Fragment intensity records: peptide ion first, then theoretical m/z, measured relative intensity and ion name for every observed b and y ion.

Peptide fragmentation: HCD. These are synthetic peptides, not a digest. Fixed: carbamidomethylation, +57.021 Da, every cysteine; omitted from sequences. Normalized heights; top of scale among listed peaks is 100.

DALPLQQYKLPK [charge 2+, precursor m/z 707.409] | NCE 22
187.0713	9	b2
244.1656	20	y2
300.1554	10	b3
357.2496	6	y3
397.2082	2	b4
485.3446	1	y4
557.8346	100	y9 2+
614.3766	14	y10 2+
638.3508	2	b6
648.4079	3	y5
649.8952	13	y11 2+
766.4094	1	b7
776.4665	5	y6
904.5251	4	y7
929.4727	3	b8
1017.6091	2	y8
1057.5676	2	b9
1114.6619	34	y9
1170.6517	16	b10

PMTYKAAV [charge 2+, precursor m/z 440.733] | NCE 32
118.0863	45	y1
189.1234	45	y2
229.1005	92	b2
260.1605	5	y3
311.1569	4	b5 2+
330.1482	52	b3
346.6754	27	b6 2+
382.1940	26	b7 2+
388.2554	100	y4
392.2071	3	y7 2+
493.2115	17	b4
551.3188	39	y5
621.3065	17	b5
652.3665	76	y6
692.3436	16	b6
763.3807	8	b7
783.4069	50	y7

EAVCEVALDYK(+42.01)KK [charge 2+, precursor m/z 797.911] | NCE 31
147.1128	7	y1
201.0870	58	b2
275.2078	16	y2
300.1554	22	b3
445.3133	19	y3
454.2660	2	y7 2+
460.1860	17	b4
503.8002	3	y8 2+
568.3215	2	y9 2+
589.2286	16	b5
608.3766	39	y4
648.3369	46	y10 2+
688.2971	10	b6
697.8710	24	y11 2+
723.4036	37	y5
733.3896	7	y12 2+
759.3342	4	b7
836.4876	43	y6
872.4182	2	b8
907.5247	100	y7
1006.5931	58	y8
1135.6357	40	y9
1295.6664	53	y10
1394.7349	7	y11

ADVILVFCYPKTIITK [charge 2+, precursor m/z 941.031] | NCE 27
147.1128	13	y1
248.1605	24	y2
286.1397	54	b3
361.2445	11	y3
399.2238	77	b4
474.3286	4	y4
512.3079	61	b5
562.3126	3	y9 2+
575.3763	6	y5
611.3763	29	b6
635.8469	4	y10 2+
685.3810	15	y11 2+
704.3707	3	b12 2+
741.9231	27	y12 2+
758.4447	7	b7
798.4651	14	y13 2+
800.5240	31	y7
847.9993	7	y14 2+
918.4753	3	b8
963.5873	23	y8
1123.6180	40	y9
1270.6864	100	y10
1369.7548	54	y11
1482.8389	30	y12
1520.8181	9	b13
1633.9022	8	b14

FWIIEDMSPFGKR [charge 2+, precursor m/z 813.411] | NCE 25
175.1190	10	y1
334.1550	100	b2
360.2354	3	y3
447.2391	61	b3
533.7529	3	y9 2+
560.3231	13	b4
590.2950	18	y10 2+
604.3566	24	y5
646.8370	55	y11 2+
689.3657	8	b5
691.3886	26	y6
739.8766	20	y12 2+
804.3926	31	b6
822.4291	33	y7
935.4332	5	b7
937.4560	41	y8
1022.4652	4	b8
1066.4987	77	y9
1179.5826	79	y10
1292.6667	48	y11